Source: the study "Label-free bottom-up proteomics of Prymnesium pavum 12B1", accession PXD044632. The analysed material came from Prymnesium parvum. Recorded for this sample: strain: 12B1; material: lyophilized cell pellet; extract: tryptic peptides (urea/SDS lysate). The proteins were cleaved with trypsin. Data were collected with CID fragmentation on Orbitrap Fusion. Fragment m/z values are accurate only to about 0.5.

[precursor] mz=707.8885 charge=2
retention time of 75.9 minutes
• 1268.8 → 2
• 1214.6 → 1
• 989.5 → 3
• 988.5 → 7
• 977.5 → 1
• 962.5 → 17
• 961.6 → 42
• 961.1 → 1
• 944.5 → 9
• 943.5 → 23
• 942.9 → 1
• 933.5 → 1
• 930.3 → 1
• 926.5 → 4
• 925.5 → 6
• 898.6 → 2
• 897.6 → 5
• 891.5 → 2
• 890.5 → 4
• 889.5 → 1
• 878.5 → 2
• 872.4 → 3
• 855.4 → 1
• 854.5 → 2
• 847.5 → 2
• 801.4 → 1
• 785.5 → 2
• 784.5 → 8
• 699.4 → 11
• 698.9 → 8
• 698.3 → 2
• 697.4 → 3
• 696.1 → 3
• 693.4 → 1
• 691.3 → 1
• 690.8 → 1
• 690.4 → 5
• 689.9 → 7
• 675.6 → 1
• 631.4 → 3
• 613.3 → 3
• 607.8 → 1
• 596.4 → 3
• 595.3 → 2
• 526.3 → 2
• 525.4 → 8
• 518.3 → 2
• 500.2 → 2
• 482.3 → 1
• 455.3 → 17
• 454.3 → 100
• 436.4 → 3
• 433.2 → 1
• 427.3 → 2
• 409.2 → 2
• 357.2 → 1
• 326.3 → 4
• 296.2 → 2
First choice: SLSTEISTAAPPLK
Confidence: high
Runners-up: none found
Mods: none
Calculated mass: 1413.7715 Da
Error: -6.4 ppm
Bond coverage: 7 of 13
Protein match: Fimbrin (AB1Y20_003342, A0AB34JAL3)
Position in protein: 28-41
Protein's organism: Prymnesium parvum
Neutral mass: 1413.762 Da
Explained peaks:
436.4	y4-H2O
454.3	y4
455.3	y4 13C
500.2	b5-H2O
525.4	y5
526.3	y5 13C
596.4	y6
613.3	b6-H2O
631.4	b6
690.4	a7
697.4	y7
698.9	precursor-H2O++
784.5	y8
785.5	y8 13C
872.4	b9-H2O
890.5	b9
891.5	b9 13C
897.6	y9
898.6	y9 13C
943.5	b10-H2O
944.5	b10-H2O 13C
961.6	b10
962.5	b10 13C
1268.8	b13